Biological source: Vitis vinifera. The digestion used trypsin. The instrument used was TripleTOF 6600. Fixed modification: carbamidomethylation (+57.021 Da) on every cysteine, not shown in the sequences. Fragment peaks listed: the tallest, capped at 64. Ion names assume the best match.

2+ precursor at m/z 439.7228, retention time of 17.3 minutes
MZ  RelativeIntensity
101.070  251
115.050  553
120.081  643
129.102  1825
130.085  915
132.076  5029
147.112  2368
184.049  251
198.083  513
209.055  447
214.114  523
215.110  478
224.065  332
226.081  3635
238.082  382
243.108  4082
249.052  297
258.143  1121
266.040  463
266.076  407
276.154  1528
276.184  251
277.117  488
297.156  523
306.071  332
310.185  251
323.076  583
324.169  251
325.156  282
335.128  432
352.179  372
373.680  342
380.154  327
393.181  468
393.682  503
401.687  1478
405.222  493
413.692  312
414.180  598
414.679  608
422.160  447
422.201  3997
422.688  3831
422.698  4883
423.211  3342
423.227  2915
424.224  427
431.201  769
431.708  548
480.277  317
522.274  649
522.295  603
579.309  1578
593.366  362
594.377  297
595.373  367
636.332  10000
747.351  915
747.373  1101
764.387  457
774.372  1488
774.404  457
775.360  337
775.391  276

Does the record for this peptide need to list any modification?
No modification to report.

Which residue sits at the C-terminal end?
Residue: lysine (K).

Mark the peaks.
y1 147.112
y2 276.154
y3 423.227
y4 522.295
y5 579.309
y6 636.332
y7 764.387
b2 243.108
y1-H2O 129.102
y1-NH3 130.085
y2-H2O 258.143
y7-NH3 747.373
b2-NH3 226.081
a2 215.110
prec-NH3++ 431.201
internal GG 115.050
internal GGV 214.114
internal FE 277.117
Imm-Q 101.070
Imm-F 120.081
y3 M+1 424.224
prec-NH3++ M+1 431.708

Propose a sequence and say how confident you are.
  NQGGVFEK, probability 99%

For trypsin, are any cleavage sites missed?
None were missed.

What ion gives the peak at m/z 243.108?
The peak at m/z 243.108 is the ion b2, which here means the first 2 residues (NQ), charge 1+.